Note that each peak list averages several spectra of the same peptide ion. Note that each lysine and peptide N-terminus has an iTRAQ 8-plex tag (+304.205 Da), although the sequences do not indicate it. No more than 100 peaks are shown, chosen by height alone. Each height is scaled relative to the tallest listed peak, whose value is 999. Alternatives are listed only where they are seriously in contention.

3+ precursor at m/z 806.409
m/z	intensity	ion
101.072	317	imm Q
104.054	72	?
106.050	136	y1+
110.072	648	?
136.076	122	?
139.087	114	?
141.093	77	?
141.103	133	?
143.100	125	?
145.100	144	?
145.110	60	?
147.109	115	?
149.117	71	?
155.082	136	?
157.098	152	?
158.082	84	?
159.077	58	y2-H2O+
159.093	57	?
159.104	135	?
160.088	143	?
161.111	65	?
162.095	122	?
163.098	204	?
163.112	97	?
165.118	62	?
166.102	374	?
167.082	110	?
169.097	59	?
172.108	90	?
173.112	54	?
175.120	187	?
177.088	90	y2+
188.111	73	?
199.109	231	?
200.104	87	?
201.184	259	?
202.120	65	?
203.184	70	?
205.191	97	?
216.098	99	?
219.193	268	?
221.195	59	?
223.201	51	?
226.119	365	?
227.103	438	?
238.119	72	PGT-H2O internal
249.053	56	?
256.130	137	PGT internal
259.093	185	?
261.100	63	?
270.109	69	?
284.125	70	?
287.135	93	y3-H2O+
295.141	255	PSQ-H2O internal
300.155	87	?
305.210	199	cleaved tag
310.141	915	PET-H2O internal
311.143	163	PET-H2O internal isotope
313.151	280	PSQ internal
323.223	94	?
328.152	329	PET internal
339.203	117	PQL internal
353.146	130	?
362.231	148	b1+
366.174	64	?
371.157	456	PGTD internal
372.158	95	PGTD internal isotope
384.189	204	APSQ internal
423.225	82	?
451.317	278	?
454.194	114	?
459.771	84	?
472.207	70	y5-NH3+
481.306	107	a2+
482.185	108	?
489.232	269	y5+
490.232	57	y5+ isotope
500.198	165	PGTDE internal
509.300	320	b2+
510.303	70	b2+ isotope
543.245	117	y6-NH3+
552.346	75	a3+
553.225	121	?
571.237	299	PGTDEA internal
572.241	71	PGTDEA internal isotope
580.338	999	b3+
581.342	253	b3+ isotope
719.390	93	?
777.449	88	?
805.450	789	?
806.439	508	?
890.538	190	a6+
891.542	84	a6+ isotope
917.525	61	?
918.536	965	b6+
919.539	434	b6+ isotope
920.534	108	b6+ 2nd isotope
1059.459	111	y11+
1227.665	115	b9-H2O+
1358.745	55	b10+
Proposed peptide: GFAPQLPETLPGTDEAPSQAS (very likely, 90%)
Modifications: only the fixed ones | Molecular formula: C99[13C]7H165N26[15N]O37 | Species: Escherichia coli | Stretches of unproven order: P4-L6, P7-L10, P11-A16, P17-Q19

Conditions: The sample is from Escherichia coli. MS/MS fragmentation: HCD.